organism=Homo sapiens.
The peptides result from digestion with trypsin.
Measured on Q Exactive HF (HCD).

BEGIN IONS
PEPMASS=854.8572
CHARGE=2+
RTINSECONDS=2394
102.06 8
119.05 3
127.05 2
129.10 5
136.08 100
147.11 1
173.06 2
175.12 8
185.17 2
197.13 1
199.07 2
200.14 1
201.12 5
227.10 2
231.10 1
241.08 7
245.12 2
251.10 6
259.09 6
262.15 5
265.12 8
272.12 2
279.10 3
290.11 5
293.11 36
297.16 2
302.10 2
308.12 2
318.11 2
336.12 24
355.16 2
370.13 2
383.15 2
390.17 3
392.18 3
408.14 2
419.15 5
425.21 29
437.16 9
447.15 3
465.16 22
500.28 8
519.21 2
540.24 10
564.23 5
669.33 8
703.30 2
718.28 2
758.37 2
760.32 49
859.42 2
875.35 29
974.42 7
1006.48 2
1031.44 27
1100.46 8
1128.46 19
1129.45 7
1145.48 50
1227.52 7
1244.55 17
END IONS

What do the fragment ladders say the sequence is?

The neutral mass is 1707.700 Da for the 2+ precursor at m/z 854.8572.

y series from the C-terminal end, starting value H2O + H+ (19.018):
y1 175.12: +156.10 = R
y2 262.15: +87.03 = S
y3 425.21: +163.06 = Y
y4 540.24: +115.03 = D
y5 703.30: +163.06 = Y
y6 760.32: +57.02 = G
y7 875.35: +115.03 = D
y8 974.42: +99.07 = V
y9 1031.44: +57.02 = G
y10 1145.48: +114.04 = N
y11 1244.55: +99.07 = V
Gap from the last y ion to MH+: 464.16 = an unresolved gap

Reading the b ions from the N-terminus, with a proton (1.007) as the start:
b2 173.06: +172.05 = a gap, perhaps D + G
b3 336.12: +163.06 = Y
b4 465.16: +129.04 = E
b5 564.23: +99.07 = V

Putting the steps together: (172.05 Da)YEVNGVDGYDYSR. This is not a full sequence.

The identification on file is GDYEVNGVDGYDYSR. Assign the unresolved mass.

Gap 172.05 -> GD (172.048)
Calculated mass 1707.701 Da; observed 1707.700 Da.

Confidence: near certain
Interpreted peaks:
136.08 Y immonium
1145.48 y10+
760.32 y6+
293.11 internal YE
875.35 y7+
425.21 y3+
1031.44 y9+
336.12 b3+
465.16 b4+
1128.46 y10-NH3+
1244.55 y11+
540.24 y4+
437.16 a4+
102.06 E immonium
265.12 internal YE-CO
175.12 y1+
1227.52 y11-NH3+
974.42 y8+
251.10 internal YS
564.23 b5+
262.15 y2+
447.15 b4-H2O+
392.18 internal YEV
279.10 internal DY
703.30 y5+
318.11 b3-H2O+
173.06 b2+
408.14 internal DYE
272.12 internal GVD
308.12 a3+
245.12 y2-NH3+